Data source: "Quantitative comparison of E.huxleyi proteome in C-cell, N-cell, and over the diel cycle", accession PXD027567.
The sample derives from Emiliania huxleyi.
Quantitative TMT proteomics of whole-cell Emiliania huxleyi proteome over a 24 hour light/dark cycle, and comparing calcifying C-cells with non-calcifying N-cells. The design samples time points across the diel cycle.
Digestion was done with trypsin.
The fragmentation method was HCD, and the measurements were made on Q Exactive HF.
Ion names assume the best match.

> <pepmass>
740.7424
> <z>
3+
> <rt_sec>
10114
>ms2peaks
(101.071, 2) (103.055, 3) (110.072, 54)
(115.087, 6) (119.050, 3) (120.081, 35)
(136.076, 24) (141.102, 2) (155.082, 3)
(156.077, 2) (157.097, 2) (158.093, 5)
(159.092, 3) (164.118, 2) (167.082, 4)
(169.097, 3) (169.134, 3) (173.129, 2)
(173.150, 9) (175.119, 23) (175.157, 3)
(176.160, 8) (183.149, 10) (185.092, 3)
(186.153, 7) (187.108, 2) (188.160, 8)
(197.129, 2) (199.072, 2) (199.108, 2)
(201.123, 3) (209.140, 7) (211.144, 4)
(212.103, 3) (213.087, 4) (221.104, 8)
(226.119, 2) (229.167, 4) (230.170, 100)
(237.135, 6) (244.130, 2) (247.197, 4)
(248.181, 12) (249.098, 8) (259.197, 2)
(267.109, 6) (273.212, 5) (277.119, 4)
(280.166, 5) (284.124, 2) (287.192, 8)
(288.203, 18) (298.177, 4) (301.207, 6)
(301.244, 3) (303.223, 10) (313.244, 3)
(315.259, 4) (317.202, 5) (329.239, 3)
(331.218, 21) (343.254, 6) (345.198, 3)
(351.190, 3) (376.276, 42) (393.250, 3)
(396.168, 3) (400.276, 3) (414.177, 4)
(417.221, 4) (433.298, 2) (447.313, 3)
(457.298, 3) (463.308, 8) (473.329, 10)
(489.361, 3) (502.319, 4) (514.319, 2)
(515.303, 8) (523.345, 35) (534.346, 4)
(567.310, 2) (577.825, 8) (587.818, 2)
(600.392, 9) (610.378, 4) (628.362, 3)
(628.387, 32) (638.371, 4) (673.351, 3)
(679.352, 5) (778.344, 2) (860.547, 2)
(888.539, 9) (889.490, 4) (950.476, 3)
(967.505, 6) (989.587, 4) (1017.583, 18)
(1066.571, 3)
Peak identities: tag ion 230.170, imm(H) 110.072, y1 376.276, y2 523.345, imm(F) 120.081, b4 628.387, b1 331.218, b7 1017.583, a1 303.223, b6 888.539, a4 600.392, b8(2+) 577.825, b3 515.303, y6 967.505, int. PSL-H2O 280.166, y3 638.371, int. PSL 298.177, b4-H2O 610.378, int. FEH 414.177, a7 989.587, y6-NH3 950.476, int. FEH-H2O 396.168, a2 400.276, y7 1066.571, a6 860.547
Sequence: (+229.16)-TPSLIFEHVNNTDFK(+229.16) 99%
PTMs: a TMT 6/10/11-plex tag on the N-terminus and a TMT 6/10/11-plex tag on K15 | Molecular formula: C96[13C]8H160N22[15N]2O29 | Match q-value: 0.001 | Precursor neutral mass: 2219.205 Da | Residues the ladder does not order: P2-S3, I5-F6, N10-T12